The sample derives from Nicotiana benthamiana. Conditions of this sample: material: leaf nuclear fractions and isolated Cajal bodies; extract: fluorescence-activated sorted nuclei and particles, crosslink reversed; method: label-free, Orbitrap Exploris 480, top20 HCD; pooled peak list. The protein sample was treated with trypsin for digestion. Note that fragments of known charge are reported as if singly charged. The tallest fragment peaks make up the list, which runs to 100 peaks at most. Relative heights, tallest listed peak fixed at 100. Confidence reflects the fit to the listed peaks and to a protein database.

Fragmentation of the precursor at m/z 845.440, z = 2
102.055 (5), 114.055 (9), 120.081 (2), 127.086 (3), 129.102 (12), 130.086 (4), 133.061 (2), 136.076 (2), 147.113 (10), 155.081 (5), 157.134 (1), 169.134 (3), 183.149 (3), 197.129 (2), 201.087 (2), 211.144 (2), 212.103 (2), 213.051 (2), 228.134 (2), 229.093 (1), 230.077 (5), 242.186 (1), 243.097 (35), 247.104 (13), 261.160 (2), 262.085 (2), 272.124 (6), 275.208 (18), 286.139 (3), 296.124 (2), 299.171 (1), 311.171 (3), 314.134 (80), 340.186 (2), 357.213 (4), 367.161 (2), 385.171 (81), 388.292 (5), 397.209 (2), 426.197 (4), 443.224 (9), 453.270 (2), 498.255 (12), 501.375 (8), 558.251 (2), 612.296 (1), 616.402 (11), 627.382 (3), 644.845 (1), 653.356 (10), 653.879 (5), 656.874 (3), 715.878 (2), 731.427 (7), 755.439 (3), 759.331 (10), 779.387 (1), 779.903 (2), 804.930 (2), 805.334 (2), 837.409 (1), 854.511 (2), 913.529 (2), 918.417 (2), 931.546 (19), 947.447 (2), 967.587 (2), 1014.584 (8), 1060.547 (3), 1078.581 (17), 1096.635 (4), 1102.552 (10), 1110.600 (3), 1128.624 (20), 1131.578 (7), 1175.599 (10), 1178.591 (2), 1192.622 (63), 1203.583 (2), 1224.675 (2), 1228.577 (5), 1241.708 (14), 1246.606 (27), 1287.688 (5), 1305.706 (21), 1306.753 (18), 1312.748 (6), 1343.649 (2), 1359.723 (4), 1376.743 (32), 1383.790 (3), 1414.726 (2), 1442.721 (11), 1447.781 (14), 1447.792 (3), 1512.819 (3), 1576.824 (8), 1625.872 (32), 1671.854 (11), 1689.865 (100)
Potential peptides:
1. [Acetyl]-AEAALNM[Oxidation]SLDDLIKK (prob. 99%)
Mods: acetylation on the N-terminus and oxidation on M7
Molecular formula: C72H124N18O26S
Calculated mass: 1688.8655 Da
Explained intensity: 74%
Bonds covered: 13 of 14
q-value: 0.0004
Annotation: precursor (1689.865), b4 (385.171), b3 (314.134), y10 (1192.622), b2 (243.097), y12 (1376.743), y11 (1305.706), y10-CH4SO (1128.624), y8 (931.546), y2 (275.208), y9 (1078.581), y13 (1447.781), y11-CH4SO (1241.708), b5 (498.255), y1-H2O (129.102), y5 (616.402), y1 (147.113), b7 (759.331), y11^2 (653.356), y10-NH3 (1175.599), b1 (114.055), y14 (1576.824), y4 (501.375), y9-CH4SO (1014.584), y6 (731.427), y12-CH4SO (1312.748), EAA internal (272.124), y3 (388.292), imm. E (102.055), y11-H2O (1287.688), y12-NH3 (1359.723), y1-NH3 (130.086), a3 (286.139), y13-CH4SO (1383.790), y14-CH4SO (1512.819), y13-NH3^2 (715.878), b4-H2O (367.161), LN internal (228.134), NM[Oxidation] internal (262.085), y14-H2O^2 (779.903), EA internal (201.087), b3-H2O (296.124), y8-H2O (913.529), y11-NH3^2 (644.845), b6 (612.296), ALN internal (299.171), IK internal (242.186)